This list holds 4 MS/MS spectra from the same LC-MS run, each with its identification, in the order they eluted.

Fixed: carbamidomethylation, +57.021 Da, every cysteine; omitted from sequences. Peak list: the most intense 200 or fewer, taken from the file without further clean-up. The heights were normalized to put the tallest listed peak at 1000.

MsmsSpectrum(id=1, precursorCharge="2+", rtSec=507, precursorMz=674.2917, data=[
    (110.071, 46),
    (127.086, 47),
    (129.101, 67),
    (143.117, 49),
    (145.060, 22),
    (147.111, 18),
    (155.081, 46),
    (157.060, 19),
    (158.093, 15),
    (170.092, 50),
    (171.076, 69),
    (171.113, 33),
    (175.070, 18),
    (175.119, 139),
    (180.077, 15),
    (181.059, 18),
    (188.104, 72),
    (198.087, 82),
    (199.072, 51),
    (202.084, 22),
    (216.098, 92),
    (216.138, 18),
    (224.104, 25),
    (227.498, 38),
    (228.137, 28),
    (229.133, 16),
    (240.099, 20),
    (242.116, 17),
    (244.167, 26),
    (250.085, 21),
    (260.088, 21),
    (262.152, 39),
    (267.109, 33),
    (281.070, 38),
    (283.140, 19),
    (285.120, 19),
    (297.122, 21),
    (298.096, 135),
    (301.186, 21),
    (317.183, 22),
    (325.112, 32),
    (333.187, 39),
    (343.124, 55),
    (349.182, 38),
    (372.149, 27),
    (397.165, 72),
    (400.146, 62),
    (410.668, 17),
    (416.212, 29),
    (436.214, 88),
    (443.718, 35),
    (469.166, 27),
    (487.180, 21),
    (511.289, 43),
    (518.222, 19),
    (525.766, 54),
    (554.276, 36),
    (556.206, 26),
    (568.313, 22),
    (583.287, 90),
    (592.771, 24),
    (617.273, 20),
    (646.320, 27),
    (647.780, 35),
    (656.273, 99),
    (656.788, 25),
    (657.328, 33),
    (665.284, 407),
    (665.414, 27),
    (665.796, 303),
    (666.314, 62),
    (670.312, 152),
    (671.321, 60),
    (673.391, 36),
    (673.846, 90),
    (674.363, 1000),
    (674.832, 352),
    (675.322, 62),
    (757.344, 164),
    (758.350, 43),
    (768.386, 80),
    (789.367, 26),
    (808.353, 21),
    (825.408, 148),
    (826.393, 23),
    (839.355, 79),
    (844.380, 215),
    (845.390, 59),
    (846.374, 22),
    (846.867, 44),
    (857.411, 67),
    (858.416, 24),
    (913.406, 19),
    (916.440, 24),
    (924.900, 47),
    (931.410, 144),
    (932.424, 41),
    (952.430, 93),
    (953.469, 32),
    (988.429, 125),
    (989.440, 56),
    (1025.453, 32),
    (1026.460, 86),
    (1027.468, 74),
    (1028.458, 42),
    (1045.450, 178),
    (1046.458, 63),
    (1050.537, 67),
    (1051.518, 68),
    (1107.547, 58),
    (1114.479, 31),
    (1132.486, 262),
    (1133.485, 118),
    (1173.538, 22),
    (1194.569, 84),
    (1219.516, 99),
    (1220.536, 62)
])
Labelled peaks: internal SG (145.06); internal SS-H2O (157.06); y_1-NH3 (158.09); internal SS (175.07); y_1 (175.12); a_2 (188.10); b_2-H2O (198.09); b_2-NH3 (199.07); internal SGG (202.08); b_2 (216.10); y_2 (262.15); b_3-H2O (285.12); b_4-NH3 (343.12); y_3 (349.18); b_5-NH3 (400.15); y_4 (436.21); b_6-NH3 (487.18); y_5 (583.29); p-H2O++ (665.28); y_6 (670.31); y_6 isotope (671.32); y_7 (757.34); y_7 isotope (758.35); y_8 (844.38); y_8 isotope (845.39); y_9-H2O (913.41); y_9 (931.41); y_10 (988.43); y_10 isotope (989.44); y_11 (1045.45); y_11 isotope (1046.46); y_12-H2O (1114.48); y_12 (1132.49); y_12 isotope (1133.49); y_13 (1219.52)
Likeliest peptide: QSSGGSSSSFSSSR 0.99

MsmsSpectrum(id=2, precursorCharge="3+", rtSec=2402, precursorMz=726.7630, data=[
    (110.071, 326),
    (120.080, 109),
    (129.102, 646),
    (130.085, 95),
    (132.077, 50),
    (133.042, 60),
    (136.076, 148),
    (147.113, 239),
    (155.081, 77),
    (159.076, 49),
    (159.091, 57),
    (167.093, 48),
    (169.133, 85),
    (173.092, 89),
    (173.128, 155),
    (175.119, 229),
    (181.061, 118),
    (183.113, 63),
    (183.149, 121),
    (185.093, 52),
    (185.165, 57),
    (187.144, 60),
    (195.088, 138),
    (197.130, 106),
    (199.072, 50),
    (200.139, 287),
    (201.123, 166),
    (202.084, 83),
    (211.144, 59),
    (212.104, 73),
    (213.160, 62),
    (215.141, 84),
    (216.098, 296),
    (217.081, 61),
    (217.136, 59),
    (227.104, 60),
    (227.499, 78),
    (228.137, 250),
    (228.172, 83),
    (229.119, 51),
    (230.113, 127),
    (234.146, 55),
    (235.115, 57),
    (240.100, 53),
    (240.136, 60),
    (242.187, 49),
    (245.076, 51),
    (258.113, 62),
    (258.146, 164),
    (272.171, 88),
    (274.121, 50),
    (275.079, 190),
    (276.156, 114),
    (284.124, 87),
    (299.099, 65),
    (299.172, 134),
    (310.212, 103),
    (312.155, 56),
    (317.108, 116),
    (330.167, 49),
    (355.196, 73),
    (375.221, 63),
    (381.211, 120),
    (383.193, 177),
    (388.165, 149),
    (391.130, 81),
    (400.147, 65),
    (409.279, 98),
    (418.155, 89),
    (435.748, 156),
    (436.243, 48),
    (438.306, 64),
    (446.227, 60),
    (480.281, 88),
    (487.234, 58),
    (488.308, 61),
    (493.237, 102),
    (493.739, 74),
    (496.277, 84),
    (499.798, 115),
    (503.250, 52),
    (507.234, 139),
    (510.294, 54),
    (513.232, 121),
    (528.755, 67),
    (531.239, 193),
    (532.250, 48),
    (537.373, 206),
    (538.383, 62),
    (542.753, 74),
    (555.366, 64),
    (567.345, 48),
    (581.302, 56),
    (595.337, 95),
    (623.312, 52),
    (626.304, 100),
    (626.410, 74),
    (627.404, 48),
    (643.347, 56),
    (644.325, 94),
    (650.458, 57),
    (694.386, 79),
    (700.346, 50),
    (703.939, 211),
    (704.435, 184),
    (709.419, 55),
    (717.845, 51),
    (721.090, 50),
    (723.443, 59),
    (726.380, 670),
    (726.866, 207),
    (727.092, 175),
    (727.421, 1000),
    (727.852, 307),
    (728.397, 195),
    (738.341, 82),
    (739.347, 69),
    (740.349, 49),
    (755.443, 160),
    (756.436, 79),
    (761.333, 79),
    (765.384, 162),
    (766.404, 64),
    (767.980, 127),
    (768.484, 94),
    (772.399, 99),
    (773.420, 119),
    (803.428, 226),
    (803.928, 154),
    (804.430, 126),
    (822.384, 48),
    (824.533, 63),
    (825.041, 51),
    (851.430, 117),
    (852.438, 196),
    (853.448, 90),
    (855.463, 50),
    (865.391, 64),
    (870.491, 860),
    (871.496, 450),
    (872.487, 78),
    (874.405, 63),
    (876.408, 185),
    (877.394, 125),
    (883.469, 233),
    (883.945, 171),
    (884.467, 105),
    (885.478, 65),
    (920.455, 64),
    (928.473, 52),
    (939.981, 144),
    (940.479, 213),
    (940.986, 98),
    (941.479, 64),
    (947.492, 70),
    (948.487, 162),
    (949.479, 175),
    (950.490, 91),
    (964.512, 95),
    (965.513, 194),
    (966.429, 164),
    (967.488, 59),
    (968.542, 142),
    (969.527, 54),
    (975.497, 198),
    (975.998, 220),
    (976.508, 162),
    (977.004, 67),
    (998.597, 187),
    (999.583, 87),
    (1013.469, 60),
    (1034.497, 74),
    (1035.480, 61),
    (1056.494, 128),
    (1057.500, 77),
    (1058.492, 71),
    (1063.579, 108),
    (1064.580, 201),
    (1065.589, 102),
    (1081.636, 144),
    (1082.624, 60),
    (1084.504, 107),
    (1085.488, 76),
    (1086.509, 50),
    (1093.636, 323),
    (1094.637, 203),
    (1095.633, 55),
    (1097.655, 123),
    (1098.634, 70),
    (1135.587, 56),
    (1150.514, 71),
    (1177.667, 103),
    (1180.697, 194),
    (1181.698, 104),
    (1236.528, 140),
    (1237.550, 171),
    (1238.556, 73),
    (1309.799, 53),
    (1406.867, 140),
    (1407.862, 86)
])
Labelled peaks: y_1-H2O (129.10); y_1-NH3 (130.09); y_1 (147.11); b_3 (202.08); y_2-H2O (258.15); y_2 (276.16); internal PEG (284.12); b_4-H2O (299.10); internal PVL (310.21); internal DTL-H2O (312.16); b_4 (317.11); internal DTL (330.17); internal KPE (355.20); y_3 (375.22); internal PEGV (383.19); b_5-H2O (400.15); internal PVLV (409.28); b_5 (418.16); y_8++ (435.75); internal IKPV (438.31); y_4 (488.31); internal PEGVL (496.28); y_9++ (499.80); a_6 (503.25); b_6-H2O (513.23); b_6 (531.24); internal PVLVK (537.37); b_7-H2O (626.30); b_7 (644.33); y_13++ (703.94); y_13++ isotope (704.44); p-NH3+++ (721.09); y_7-H2O (755.44); y_14++ (767.98); y_14++ isotope (768.48); y_15++ (824.53); y_15++ isotope (825.04); b_9-NH3 (852.44); b_9-NH3 isotope (853.45); y_8 (870.49); y_8 isotope (871.50); b_10 (968.54); y_9 (998.60); b_11-NH3 (1064.58); b_11-NH3 isotope (1065.59); b_11 (1081.64); y_10 (1097.66); b_12 (1180.70); b_12 isotope (1181.70); y_12 (1309.80); y_13 (1406.87); y_13 isotope (1407.86)
Likeliest peptide: GGSDTLIKPVLVKPEGVLVEK 0.99

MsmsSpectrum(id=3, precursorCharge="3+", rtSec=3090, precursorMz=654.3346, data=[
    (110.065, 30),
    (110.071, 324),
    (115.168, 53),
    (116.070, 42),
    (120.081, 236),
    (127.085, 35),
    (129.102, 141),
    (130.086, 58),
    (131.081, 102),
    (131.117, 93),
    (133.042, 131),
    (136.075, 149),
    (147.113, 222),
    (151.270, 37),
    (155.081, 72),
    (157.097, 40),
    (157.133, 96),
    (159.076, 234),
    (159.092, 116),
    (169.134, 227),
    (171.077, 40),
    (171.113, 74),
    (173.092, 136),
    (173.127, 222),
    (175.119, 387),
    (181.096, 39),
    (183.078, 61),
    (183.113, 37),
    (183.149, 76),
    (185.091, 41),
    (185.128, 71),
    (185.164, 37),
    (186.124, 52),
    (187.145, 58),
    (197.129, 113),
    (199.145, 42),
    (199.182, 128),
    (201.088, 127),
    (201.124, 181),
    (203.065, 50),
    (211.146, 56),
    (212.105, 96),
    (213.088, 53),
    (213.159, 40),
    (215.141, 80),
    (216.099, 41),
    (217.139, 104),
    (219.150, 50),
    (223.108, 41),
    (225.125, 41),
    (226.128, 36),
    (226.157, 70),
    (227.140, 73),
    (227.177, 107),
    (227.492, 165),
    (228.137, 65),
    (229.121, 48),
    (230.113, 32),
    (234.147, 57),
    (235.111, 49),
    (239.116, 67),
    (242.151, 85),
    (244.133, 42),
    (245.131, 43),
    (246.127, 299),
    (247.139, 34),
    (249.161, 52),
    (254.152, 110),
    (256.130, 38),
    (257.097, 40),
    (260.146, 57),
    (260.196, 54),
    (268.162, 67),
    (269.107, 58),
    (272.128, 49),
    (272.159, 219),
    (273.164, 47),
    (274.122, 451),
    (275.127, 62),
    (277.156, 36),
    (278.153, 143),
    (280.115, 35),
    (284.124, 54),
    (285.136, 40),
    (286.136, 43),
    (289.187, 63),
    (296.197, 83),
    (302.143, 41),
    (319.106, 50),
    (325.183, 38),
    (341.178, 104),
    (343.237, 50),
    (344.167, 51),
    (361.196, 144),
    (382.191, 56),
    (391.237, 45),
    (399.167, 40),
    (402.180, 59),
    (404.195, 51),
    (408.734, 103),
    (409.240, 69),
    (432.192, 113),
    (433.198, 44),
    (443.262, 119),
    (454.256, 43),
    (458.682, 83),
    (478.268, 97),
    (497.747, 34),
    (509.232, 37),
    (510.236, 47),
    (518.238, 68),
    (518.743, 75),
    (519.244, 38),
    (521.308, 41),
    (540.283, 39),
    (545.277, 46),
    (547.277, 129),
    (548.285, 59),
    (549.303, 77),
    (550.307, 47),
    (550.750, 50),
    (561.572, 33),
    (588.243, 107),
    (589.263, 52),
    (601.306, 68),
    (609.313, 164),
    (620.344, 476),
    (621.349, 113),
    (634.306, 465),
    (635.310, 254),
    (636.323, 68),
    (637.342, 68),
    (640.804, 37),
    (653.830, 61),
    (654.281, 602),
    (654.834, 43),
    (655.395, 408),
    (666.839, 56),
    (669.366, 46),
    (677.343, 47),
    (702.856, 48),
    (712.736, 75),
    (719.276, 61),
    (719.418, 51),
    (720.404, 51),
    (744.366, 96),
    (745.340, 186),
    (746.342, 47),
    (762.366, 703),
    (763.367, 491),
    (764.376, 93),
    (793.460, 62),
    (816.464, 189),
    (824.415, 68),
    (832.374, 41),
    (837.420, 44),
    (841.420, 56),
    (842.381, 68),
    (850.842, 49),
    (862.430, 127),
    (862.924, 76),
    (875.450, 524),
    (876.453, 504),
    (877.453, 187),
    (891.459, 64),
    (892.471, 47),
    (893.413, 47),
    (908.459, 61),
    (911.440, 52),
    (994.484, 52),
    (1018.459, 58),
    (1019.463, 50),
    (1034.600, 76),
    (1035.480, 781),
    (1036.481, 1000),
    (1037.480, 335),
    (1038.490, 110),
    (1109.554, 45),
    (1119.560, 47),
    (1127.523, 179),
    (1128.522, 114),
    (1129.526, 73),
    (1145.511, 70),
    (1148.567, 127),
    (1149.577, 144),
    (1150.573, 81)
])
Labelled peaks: immonium H (110.07); immonium F (120.08); y_1-H2O (129.10); y_1-NH3 (130.09); y_1 (147.11); a_2 (173.09); b_2-H2O (183.08); b_2 (201.09); y_2 (278.15); y_3 (391.24); y_8++ (408.73); y_4 (478.27); b_5-H2O (540.28); y_5 (549.30); y_5 isotope (550.31); y_6 (620.34); y_6 isotope (621.35); b_6-H2O (677.34); y_7 (719.42); y_8 (816.46); y_15++ (824.42); b_8-H2O (911.44); y_11 (1119.56); b_10-H2O (1127.52); b_10-H2O isotope (1128.52); b_10-H2O 2nd isotope (1129.53); b_10 (1145.51)
Likeliest peptide: EAILMHFSTDPVAASIMK 0.90
Likely interfering peptide: SAICIQSWWR, charge 2, m/z 653.82; its peaks: b_2 (159.08); y_1 (175.12); b_3 (272.16); y_2 (361.20); b_4 (432.19); b_5 (545.28); y_3 (547.28); y_4 (634.31); y_5 (762.37); y_6 (875.45); y_7 (1035.48); y_8 (1148.57)

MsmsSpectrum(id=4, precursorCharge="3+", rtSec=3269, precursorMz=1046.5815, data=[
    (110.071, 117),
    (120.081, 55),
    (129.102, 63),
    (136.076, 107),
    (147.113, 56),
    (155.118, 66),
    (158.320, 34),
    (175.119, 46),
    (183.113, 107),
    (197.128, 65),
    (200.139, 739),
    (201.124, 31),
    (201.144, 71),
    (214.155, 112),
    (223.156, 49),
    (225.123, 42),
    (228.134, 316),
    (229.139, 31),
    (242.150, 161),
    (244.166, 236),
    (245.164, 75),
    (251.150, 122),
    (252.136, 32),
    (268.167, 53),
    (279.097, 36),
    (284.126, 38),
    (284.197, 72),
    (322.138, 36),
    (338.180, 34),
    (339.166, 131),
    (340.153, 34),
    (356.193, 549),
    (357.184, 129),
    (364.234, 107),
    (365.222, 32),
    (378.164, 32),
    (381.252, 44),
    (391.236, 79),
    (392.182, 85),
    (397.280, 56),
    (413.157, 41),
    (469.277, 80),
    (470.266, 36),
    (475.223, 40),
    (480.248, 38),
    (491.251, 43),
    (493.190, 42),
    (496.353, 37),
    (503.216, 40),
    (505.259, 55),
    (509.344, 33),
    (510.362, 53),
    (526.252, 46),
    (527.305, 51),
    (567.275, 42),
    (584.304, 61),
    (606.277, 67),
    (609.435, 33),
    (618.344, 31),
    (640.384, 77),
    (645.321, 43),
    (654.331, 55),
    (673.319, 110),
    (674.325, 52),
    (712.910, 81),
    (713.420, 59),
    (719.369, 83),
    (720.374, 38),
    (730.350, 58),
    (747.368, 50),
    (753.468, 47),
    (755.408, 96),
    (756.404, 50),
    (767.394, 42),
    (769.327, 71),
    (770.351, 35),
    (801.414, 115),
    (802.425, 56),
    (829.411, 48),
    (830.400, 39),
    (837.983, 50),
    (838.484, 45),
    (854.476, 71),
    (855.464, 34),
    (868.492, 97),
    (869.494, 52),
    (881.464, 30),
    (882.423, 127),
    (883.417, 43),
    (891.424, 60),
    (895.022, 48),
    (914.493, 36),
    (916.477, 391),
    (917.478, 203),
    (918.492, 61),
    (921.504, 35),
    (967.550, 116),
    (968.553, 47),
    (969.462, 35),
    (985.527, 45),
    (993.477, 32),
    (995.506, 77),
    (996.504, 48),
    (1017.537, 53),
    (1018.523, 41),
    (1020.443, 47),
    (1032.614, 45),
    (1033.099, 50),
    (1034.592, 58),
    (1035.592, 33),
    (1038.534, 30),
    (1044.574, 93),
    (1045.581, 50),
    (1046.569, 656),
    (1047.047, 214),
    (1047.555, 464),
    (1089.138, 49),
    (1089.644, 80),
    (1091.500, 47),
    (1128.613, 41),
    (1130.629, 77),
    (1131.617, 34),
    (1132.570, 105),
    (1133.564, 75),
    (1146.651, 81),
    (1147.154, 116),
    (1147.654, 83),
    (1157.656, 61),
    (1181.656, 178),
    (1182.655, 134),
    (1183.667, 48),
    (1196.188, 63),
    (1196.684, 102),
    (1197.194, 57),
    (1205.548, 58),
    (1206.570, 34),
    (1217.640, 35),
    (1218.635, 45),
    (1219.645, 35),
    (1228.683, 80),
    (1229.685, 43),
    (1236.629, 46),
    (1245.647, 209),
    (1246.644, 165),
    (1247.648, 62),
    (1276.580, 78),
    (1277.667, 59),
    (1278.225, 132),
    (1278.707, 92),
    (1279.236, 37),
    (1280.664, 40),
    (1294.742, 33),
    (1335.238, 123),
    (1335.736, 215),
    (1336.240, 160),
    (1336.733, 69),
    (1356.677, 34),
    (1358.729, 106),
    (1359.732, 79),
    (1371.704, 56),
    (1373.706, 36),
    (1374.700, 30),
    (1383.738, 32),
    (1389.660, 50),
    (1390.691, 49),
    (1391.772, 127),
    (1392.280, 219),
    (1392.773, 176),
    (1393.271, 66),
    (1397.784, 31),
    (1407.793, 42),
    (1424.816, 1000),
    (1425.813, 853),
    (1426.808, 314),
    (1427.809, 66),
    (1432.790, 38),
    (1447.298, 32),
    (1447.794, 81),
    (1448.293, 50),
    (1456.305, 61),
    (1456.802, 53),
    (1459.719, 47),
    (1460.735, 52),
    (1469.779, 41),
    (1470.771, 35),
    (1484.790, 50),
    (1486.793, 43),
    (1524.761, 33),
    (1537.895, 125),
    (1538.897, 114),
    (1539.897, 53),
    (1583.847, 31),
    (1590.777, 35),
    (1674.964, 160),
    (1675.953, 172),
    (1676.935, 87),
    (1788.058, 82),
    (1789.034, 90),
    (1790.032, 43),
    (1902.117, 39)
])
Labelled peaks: immonium H (110.07); immonium F (120.08); y_1-H2O (129.10); immonium Y (136.08); y_1 (147.11); internal PV (197.13); a_2 (200.14); a_2 isotope (201.14); internal LQ-CO (214.16); internal IH-CO (223.16); b_2 (228.13); b_2 isotope (229.14); internal LQ (242.15); y_2 (244.17); internal IH (251.15); internal PVA (268.17); internal DY (279.10); internal PGE (284.13); internal VAL (284.20); b_3-H2O (338.18); b_3-NH3 (339.17); b_3 (356.19); internal IIH (364.23); internal DYV (378.16); internal IPVA (381.25); y_3 (391.24); internal LDY (392.18); b_4 (469.28); internal LDYV (491.25); internal DYVD (493.19); internal PVALK (509.34); internal PGEEL (526.25); b_5-NH3 (567.28); b_5 (584.30); internal PGEELF (673.32); internal PGEELF isotope (674.33); y_13++ (712.91); a_6 (719.37); a_6 isotope (720.37); b_6 (747.37); y_7-H2O (801.41); y_7-H2O isotope (802.43); b_7-NH3 (829.41); y_15++ (837.98); y_15++ isotope (838.48); y_8 (916.48); y_8 isotope (917.48); y_9 (1044.57); y_9 isotope (1045.58); y_19++ (1089.14); y_19++ isotope (1089.64); y_20++ (1146.65); y_20++ isotope (1147.15); y_20++ 2nd isotope (1147.65); y_10 (1157.66); y_21++ (1196.19); y_21++ isotope (1196.68); y_21++ 2nd isotope (1197.19); y_11 (1228.68); y_11 isotope (1229.69); y_23++ (1335.24); y_23++ isotope (1335.74); y_23++ 2nd isotope (1336.24); y_23++ 3rd isotope (1336.73); y_24++ (1391.77); y_24++ isotope (1392.28); y_24++ 2nd isotope (1392.77); y_24++ 3rd isotope (1393.27); y_13-NH3 (1407.79); y_13 (1424.82); y_13 isotope (1425.81); y_13 2nd isotope (1426.81); y_13 3rd isotope (1427.81); y_25-NH3++ (1447.30); b_25++ (1447.79); b_25++ isotope (1448.29); y_14 (1537.90); y_14 isotope (1538.90); y_14 2nd isotope (1539.90); y_15 (1674.96); y_15 isotope (1675.95); y_16 (1788.06)
Likeliest peptide: NLQLDYVDLYIIHIPVALKPGEELFPK 0.99

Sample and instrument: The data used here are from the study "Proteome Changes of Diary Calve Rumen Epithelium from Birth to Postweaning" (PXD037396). Species of origin: Bos taurus. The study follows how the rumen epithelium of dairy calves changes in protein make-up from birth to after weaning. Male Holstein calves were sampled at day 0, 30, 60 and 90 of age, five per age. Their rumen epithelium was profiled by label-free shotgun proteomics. Experimental condition: strain: Holstein; material: rumen epithelium. The digesting enzyme was trypsin. MS instrument: Q Exactive HF | fragmentation: HCD.